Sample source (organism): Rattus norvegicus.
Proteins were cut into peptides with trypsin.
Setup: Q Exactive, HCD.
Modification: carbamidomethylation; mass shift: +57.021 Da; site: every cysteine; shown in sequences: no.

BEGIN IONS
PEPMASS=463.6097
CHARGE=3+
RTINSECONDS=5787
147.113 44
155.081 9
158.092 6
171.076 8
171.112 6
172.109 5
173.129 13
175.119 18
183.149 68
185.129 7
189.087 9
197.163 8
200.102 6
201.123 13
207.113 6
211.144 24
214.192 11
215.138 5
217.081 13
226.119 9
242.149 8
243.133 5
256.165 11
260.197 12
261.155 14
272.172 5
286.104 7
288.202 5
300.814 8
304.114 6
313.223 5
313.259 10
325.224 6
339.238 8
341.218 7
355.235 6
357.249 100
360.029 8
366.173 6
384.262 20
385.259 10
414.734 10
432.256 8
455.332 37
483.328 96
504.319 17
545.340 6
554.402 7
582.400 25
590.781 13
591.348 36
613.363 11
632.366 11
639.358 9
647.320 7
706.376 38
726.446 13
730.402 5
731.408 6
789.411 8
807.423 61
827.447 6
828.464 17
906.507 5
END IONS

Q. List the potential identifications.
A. KIAAVVTDSFPLK
Confidence: 0.99
Could also be: none found

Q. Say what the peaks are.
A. {"147.113": "y_1", "171.112": "int(AV)", "173.129": "int(VT-CO)", "183.149": "int(PL-CO)", "185.129": "int(IA)", "189.087": "int(TD-CO)", "201.123": "int(VT)", "211.144": "int(PL)", "214.192": "a_2", "217.081": "int(TD)", "242.149": "int(AAV)", "256.165": "int(IAA)", "260.197": "y_2", "286.104": "int(TDS-H2O)", "304.114": "int(TDS)", "313.223": "b_3", "339.238": "y_3-H2O", "341.218": "int(AAVV)", "355.235": "int(IAAV)", "357.249": "y_3", "384.262": "b_4", "455.332": "a_5", "483.328": "b_5", "504.319": "y_4", "554.402": "a_6", "582.400": "b_6", "591.348": "y_5", "706.376": "y_6", "789.411": "y_7-H2O", "807.423": "y_7"}

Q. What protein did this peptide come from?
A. Alpha-tocopherol transfer protein (Ttpa, P41034), residues 178 to 190.